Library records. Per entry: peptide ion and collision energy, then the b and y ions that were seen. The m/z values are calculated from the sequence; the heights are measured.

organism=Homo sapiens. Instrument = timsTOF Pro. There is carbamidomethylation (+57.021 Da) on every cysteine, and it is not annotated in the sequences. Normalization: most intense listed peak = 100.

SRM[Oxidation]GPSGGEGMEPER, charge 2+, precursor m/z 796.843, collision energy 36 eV
401.21|50%[y3]  530.26|100%[y4]  961.40|44%[y9]  1048.44|44%[y10]
1145.49|62%[y11]  1202.51|9%[y12]  1349.55|97%[y13]

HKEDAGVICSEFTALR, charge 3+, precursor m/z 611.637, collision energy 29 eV
319.65|59%[b6 2+]  412.22|64%[y7 2+]  460.29|50%[y4]  581.27|30%[b5]
607.36|40%[y5]  638.29|100%[b6]  736.40|71%[y6]  737.36|87%[b7]
823.43|60%[y7]  829.90|65%[b15 2+]  850.44|65%[b8]  983.46|79%[y8]
1096.55|36%[y9]  1226.55|28%[b11]  1323.67|19%[y12]

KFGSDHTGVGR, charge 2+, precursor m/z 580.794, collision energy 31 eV
388.23|100%[y4]  420.22|60%[b4]  489.28|47%[y5]  535.25|27%[b5]
626.34|72%[y6]  828.40|17%[y8]  885.42|60%[y9]  929.45|18%[b9]
1032.49|44%[y10]

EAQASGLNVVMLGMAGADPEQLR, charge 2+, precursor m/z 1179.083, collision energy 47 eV
400.18|53%[b4]  487.21|54%[b5]  544.24|39%[b6]  642.36|100%[y5]
657.32|36%[b7]  757.38|30%[y6]  771.36|30%[b8]  828.42|36%[y7]
870.43|28%[b9]  885.44|43%[y8]  956.48|29%[y9]  969.50|49%[b10]
1087.52|24%[y10]  1100.54|32%[b11]  1144.54|14%[y11]  1257.63|27%[y12]
1270.65|28%[b13]  1388.67|4%[y13]  1487.73|39%[y14]

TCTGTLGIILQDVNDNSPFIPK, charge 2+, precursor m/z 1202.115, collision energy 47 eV
244.17|62%[y2]  521.20|45%[b5]  601.37|75%[y5]  634.29|77%[b6]
688.40|65%[y6]  691.31|56%[b7]  804.39|58%[b8]  917.47|67%[y8]
917.48|100%[b9]  1030.56|71%[b10]  1031.52|77%[y9]  1245.61|22%[y11]
1273.65|89%[b12]  1373.67|44%[y12]

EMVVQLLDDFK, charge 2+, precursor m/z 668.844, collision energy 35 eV
294.18|100%[y2]  360.16|55%[b3]  524.24|68%[y4]  637.32|61%[y5]
750.40|51%[y6]  878.46|80%[y7]  977.53|61%[y8]  1076.60|81%[y9]

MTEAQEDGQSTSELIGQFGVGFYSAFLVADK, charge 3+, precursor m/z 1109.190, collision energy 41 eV
333.18|38%[y3]  545.33|68%[y5]  760.89|84%[y14 2+]  763.43|64%[y7]
805.30|69%[b7]  850.47|75%[y8]  853.43|100%[y16 2+]  966.52|93%[y18 2+]
1013.53|36%[y9]  1160.60|36%[y10]  1178.46|11%[b11]  1217.62|31%[y11]
1316.69|37%[y12]  1373.71|63%[y13]  1394.54|35%[b13]

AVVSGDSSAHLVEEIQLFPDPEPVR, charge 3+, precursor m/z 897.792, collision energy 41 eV
405.21|67%[y7 2+]  414.23|46%[b5]  478.75|64%[y8 2+]  500.28|39%[y4]
597.34|92%[y5]  599.32|58%[y10 2+]  691.33|56%[b14 2+]  703.33|44%[b8]
712.36|46%[y6]  747.88|48%[b15 2+]  784.90|31%[y13 2+]  809.42|100%[y7]
811.90|59%[b16 2+]  868.45|47%[b17 2+]  911.42|20%[b10]  956.48|58%[y8]
1024.51|31%[b11]  1069.57|14%[y9]  1096.55|15%[b21 2+]  1123.57|31%[b12]
1168.08|29%[y21 2+]  1197.63|24%[y10]  1211.60|50%[y22 2+]  1252.62|30%[b13]
1381.66|21%[b14]

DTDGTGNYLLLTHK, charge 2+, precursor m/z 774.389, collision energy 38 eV
385.22|97%[y3]  389.13|57%[b4]  498.30|98%[y4]  611.39|50%[y5]
661.24|62%[b7]  724.47|100%[y6]  824.31|53%[b8]  887.53|63%[y7]
1001.58|8%[y8]  1058.60|44%[y9]  1159.65|55%[y10]  1216.67|9%[y11]
1264.61|45%[b12]  1331.70|60%[y12]

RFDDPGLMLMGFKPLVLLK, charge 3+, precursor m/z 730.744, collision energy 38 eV
260.20|19%[y2]  344.66|30%[b6 2+]  373.28|19%[y3]  401.20|17%[b7 2+]
419.20|35%[b3]  466.72|14%[b8 2+]  472.35|11%[y4]  507.84|39%[y9 2+]
523.26|19%[b9 2+]  534.23|28%[b4]  573.36|21%[y10 2+]  585.43|16%[y5]
588.78|17%[b10 2+]  617.29|20%[b11 2+]  629.90|18%[y11 2+]  682.49|43%[y6]
688.30|100%[b6]  695.42|9%[y12 2+]  801.39|57%[b7]  803.40|8%[b14 2+]
810.58|24%[y7]  829.00|14%[y15 2+]  859.94|14%[b15 2+]  886.51|12%[y16 2+]
909.48|17%[b16 2+]  932.43|49%[b8]  957.65|23%[y8]  966.02|14%[b17 2+]
1014.67|47%[y9]  1017.56|13%[y18 2+]  1045.51|55%[b9]  1145.71|15%[y10]
1176.55|16%[b10]  1233.58|2%[b11]  1258.80|9%[y11]  1380.64|18%[b12]
1508.74|13%[b13]

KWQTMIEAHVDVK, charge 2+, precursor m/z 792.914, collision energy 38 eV
246.18|100%[y2]  315.18|53%[b2]  361.21|47%[y3]  443.24|55%[b3]
460.28|41%[y4]  544.29|45%[b4]  597.34|41%[y5]  668.37|50%[y6]
675.33|44%[b5]  788.41|34%[b6]  797.42|37%[y7]  910.50|79%[y8]
917.45|56%[b7]  988.49|42%[b8]  1041.54|44%[y9]  1125.55|49%[b9]
1142.59|58%[y10]  1224.62|25%[b10]  1270.65|44%[y11]  1456.73|26%[y12]

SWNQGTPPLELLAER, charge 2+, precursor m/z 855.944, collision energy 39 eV
274.12|74%[b2]  388.16|76%[b3]  674.29|26%[b6]  1037.60|100%[y9]
1195.67|51%[y11]

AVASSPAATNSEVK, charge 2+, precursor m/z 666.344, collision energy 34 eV
242.15|14%[b3]  329.18|78%[b4]  462.26|43%[y4]  584.30|80%[b7]
677.35|46%[y6]  748.38|59%[y7]  819.42|100%[y8]  916.47|89%[y9]
1003.51|49%[y10]  1090.54|59%[y11]  1161.57|58%[y12]